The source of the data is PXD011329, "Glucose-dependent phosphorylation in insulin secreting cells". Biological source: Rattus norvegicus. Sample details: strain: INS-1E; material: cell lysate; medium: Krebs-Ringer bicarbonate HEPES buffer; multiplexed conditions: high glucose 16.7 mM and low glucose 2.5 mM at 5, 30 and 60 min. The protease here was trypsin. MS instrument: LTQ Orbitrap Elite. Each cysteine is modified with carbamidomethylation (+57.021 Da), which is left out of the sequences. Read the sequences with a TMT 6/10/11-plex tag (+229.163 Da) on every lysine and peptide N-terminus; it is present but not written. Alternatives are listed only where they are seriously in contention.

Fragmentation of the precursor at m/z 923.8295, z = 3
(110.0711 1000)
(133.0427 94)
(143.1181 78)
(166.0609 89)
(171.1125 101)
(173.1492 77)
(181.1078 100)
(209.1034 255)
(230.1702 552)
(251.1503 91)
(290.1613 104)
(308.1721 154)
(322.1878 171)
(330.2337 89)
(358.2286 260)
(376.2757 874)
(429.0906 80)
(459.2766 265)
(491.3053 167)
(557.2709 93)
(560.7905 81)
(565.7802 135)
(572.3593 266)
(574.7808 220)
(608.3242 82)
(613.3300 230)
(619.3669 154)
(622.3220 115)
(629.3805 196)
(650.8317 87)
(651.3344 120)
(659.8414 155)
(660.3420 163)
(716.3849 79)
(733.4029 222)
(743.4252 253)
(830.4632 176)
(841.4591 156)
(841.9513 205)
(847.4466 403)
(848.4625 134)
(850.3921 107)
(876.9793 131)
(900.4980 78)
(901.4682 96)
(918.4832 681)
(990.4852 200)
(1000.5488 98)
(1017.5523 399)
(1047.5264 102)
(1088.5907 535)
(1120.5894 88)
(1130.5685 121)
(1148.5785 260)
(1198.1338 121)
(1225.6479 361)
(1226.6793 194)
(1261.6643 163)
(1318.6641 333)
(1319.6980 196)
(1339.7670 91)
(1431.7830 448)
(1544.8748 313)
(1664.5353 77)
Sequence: QTIGNSCGTIGLIHAVANNQDK
Probability correct: 99%
Modifications: only the fixed ones
Monoisotopic mass: 2768.4645 Da
Error: +0.8 ppm
Matched intensity: 69%
Backbone bonds with an ion: 18 of 21
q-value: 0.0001
Source protein: Ubiquitin carboxyl-terminal hydrolase isozyme L1 (Uchl1, Q00981)
Assignments: [(110.0711, "immonium H"), (133.0427, "immonium C(cam)"), (143.1181, "internal IG-CO"), (171.1125, "internal IG"), (181.1078, "internal HA-CO"), (209.1034, "internal HA"), (230.1702, "cleaved tag"), (251.1503, "internal IH"), (308.1721, "internal HAV"), (322.1878, "internal IHA"), (330.2337, "a1"), (358.2286, "b1"), (376.2757, "y1"), (459.2766, "b2"), (491.3053, "y2"), (572.3593, "b3"), (613.3300, "y9(2+)"), (619.3669, "y3"), (629.3805, "b4"), (716.3849, "y4-NH3"), (733.4029, "y4"), (743.4252, "b5"), (830.4632, "b6"), (841.4591, "b14(2+)"), (847.4466, "y5"), (876.9793, "b15(2+)"), (901.4682, "y6-NH3"), (918.4832, "y6"), (990.4852, "b7"), (1017.5523, "y7"), (1047.5264, "b8"), (1088.5907, "y8"), (1198.1338, "y21-NH3(2+)"), (1225.6479, "y9"), (1318.6641, "b11")]